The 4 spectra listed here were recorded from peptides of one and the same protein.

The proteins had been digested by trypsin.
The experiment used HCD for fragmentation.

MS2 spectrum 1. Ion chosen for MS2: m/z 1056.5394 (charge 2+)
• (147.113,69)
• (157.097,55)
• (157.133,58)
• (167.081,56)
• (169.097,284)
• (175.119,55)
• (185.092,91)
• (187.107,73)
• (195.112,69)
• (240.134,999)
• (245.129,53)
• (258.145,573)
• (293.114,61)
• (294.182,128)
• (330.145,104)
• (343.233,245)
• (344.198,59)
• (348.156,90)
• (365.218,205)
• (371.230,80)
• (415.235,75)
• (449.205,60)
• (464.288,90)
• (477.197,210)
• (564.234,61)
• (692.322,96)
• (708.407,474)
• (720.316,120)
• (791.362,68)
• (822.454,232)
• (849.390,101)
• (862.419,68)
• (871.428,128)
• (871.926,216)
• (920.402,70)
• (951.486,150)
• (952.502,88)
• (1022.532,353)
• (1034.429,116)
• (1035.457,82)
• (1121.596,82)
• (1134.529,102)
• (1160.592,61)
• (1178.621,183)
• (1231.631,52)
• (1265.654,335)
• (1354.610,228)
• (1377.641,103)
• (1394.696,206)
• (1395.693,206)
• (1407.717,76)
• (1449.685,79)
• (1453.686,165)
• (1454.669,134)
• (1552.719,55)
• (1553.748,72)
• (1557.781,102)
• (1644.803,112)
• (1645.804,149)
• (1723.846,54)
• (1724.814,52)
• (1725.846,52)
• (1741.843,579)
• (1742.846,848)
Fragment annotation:
| m/z | ion |
|---|---|
| 147.11 | y1+ +K |
| 294.18 | y2+ +F |
| 365.22 | y3+ +A |
| 464.29 | y4+ +V |
| 708.41 | y6+ +PF |
| 822.45 | y7+ +N |
| 951.49 | y8+ +E |
| 1022.53 | y9+ +A |
| 1121.60 | y10+ +V |
| 1178.62 | y11+ +G |
| 1265.65 | y12+ +S |
| 1394.70 | y13+ +E |
| 1644.80 | y15+ +SY |
| 1741.84 | y16+ +P |
| 871.43 | y16++ |
| 187.11 | b2+ +VS |
| 258.15 | b3+ +A |
| 371.23 | b4+ +L |
| 1723.85 | y16-H2O+ |
| 1724.81 | y16-NH3+ |
| 862.42 | y16-H2O++ |
| 169.10 | b2-H2O+ |
| 240.13 | b3-H2O+ |
| 343.23 | a4+ |
| 157.10 | GV internal |
| 167.08 | PS-H2O internal |
| 185.09 | PS internal |
| 245.13 | PF internal |
| 293.11 | YE internal |
| 330.15 | PSY-H2O internal |
| 344.20 | PFV internal |
| 348.16 | PSY internal |
| 415.24 | PFVA internal |
| 477.20 | PSYE internal |
| 564.23 | PSYES internal |
| 871.93 | y16++ M+1 |
| 1395.69 | y13+ M+1 |
| 1645.80 | y15+ M+1 |
| 1742.85 | y16+ M+1 |
Proposed sequence: VSALPSYESGVAENPFVAFK
Confidence: 0.99

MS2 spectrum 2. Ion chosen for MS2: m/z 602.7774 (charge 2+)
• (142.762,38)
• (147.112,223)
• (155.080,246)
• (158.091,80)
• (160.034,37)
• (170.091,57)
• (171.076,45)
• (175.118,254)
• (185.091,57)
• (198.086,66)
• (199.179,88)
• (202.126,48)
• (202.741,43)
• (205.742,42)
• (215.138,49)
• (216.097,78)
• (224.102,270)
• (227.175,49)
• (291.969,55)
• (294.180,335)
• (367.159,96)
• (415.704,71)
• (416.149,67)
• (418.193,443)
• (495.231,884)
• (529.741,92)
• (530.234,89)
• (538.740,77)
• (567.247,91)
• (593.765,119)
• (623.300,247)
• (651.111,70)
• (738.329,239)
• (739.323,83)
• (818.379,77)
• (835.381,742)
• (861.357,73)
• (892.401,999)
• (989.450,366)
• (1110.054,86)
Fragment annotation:
| m/z | ion |
|---|---|
| 147.11 | y1+ +K |
| 294.18 | y2+ +F |
| 623.30 | y5+ +AEE |
| 738.33 | y6+ +D |
| 835.38 | y7+ +P |
| 418.19 | y7++ |
| 892.40 | y8+ +G |
| 989.45 | y9+ +P |
| 495.23 | y9++ |
| 538.74 | y10++ +S |
| 216.10 | b3+ +AGS |
| 529.74 | y10-H2O++ |
| 530.23 | y10-NH3++ |
| 198.09 | b3-H2O+ |
| 593.77 | p-H2O++ |
| 155.08 | PG internal |
| 185.09 | SP internal |
| 367.16 | PGPD internal |
Proposed sequence: AGSPGPDAEEFK
Confidence: 0.99

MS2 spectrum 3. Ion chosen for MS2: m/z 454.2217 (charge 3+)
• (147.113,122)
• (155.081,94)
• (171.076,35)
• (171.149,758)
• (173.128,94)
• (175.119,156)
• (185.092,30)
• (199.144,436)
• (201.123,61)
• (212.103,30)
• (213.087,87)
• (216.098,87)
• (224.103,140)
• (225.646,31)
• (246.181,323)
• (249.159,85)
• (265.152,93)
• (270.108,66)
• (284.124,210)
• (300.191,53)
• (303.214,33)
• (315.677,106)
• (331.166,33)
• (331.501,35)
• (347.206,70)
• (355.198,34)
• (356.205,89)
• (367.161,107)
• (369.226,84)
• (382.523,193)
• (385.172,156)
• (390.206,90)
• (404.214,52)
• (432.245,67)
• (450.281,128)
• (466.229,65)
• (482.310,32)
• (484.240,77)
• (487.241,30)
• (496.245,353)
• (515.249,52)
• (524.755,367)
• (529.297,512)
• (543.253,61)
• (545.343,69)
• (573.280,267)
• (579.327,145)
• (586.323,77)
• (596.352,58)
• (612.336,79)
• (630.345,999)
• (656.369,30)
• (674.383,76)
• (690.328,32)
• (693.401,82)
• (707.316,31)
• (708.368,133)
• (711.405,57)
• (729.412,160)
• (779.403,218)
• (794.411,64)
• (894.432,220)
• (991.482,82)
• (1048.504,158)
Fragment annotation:
| m/z | ion |
|---|---|
| 175.12 | y1+ +R |
| 303.21 | y2+ +K |
| 450.28 | y3+ +F |
| 225.65 | y3++ |
| 579.33 | y4+ +E |
| 708.37 | y5+ +E |
| 779.40 | y6+ +A |
| 390.21 | y6++ |
| 894.43 | y7+ +D |
| 991.48 | y8+ +P |
| 496.25 | y8++ |
| 1048.50 | y9+ +G |
| 524.76 | y9++ |
| 573.28 | y10++ +P |
| 382.52 | y10+++ |
| 216.10 | b3+ +AGS |
| 487.24 | y8-H2O++ |
| 270.11 | GPD internal |
| 284.12 | PDA internal |
| 367.16 | PGPD internal |
Proposed sequence: AGSPGPDAEEFKR
Confidence: 0.99

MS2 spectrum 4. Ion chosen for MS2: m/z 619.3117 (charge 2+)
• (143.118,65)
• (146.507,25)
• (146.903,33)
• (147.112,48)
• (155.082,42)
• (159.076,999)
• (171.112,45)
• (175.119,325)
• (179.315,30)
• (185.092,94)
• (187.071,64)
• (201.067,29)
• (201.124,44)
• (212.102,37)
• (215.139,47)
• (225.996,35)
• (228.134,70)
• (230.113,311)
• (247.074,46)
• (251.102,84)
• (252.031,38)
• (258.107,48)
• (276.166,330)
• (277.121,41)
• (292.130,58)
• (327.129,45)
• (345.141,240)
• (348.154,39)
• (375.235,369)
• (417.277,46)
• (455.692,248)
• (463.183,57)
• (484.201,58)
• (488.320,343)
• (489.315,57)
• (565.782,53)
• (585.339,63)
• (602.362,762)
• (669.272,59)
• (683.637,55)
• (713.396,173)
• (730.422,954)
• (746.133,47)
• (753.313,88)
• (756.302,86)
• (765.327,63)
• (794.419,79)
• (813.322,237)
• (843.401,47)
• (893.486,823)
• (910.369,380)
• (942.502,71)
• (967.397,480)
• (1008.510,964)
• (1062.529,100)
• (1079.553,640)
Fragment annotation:
| m/z | ion |
|---|---|
| 175.12 | y1+ +R |
| 276.17 | y2+ +T |
| 375.24 | y3+ +V |
| 488.32 | y4+ +L |
| 602.36 | y5+ +N |
| 730.42 | y6+ +Q |
| 893.49 | y7+ +Y |
| 1008.51 | y8+ +D |
| 1079.55 | y9+ +A |
| 159.08 | b2+ +SA |
| 230.11 | b3+ +A |
| 345.14 | b4+ +D |
| 585.34 | y5-NH3+ |
| 713.40 | y6-NH3+ |
| 1062.53 | y9-NH3+ |
| 212.10 | b3-H2O+ |
| 327.13 | b4-H2O+ |
| 187.07 | AD internal |
| 201.12 | VT internal |
| 228.13 | NL internal |
| 258.11 | AAD internal |
| 292.13 | YQ internal |
Proposed sequence: SAADYQNLVTR
Confidence: 0.99

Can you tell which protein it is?
Cis/trans isomerase (cti, Q6MMH8, Bdellovibrio bacteriovorus).

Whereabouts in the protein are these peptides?
AGSPGPDAEEFK (204-215), AGSPGPDAEEFKR (204-216), VSALPSYESGVAENPFVAFK (338-357), SAADYQNLVTR (749-759).

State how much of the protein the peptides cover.
Residues covered: 44; residues in the protein: 799; coverage: 6%.